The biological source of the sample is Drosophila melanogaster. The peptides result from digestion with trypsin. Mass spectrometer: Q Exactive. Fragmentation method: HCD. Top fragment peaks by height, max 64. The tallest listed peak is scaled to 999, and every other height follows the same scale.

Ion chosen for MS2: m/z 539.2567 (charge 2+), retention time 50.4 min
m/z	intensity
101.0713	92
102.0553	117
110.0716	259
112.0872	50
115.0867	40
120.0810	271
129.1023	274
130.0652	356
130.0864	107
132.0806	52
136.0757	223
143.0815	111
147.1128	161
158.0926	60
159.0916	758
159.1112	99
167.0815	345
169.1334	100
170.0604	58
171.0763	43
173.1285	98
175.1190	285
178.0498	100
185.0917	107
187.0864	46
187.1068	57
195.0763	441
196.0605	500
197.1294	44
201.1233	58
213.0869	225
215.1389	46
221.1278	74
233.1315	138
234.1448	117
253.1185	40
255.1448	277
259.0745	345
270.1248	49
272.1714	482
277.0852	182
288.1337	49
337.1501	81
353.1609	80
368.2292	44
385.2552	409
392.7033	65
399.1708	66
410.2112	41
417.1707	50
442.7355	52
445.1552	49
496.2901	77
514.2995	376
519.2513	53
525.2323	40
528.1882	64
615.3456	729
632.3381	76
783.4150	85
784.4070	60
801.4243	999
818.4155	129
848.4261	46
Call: EM[+15.9949]WTELPR (99%)
Modifications: oxidation on M2
Precursor error: +2.6 ppm
Organism: Drosophila melanogaster
Fragment annotation: 175.1190 -> y1, 272.1714 -> y2, 385.2552 -> y3, 514.2995 -> y4, 615.3456 -> y5, 801.4243 -> y6, 277.0852 -> b2, 158.0926 -> y1-NH3, 255.1448 -> y2-NH3, 368.2292 -> y3-NH3, 496.2901 -> y4-H2O, 783.4150 -> y6-H2O, 392.7033 -> y6-NH3²⁺, 213.0869 -> b2-CH4SO, 259.0745 -> b2-H2O, 445.1552 -> b3-H2O, 102.0553 -> a1, 270.1248 -> int. WT-H2O, 288.1337 -> int. WT, 112.0872 -> Imm-R-NH3, 159.0916 -> Imm-W